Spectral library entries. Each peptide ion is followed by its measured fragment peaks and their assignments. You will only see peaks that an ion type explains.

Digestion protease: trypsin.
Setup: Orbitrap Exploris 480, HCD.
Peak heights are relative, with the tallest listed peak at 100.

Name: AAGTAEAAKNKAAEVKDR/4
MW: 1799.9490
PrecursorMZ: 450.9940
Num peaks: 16
102.0553 44 E immonium
115.0865 83 a2
143.0817 60 b2
155.0826 12 int TA-H2O
173.0920 13 int TA
175.1192 27 y1
477.2636 21 y13(3+)
500.9473 23 y14(3+)
534.6248 23 y15(3+)
553.6321 100 y16(3+)
577.3131 30 y17(3+)
650.8732 30 y12(2+)
715.3995 25 y13(2+)
717.3895 12 y6
750.9163 32 y14(2+)
788.4298 17 y7
Certainty: secure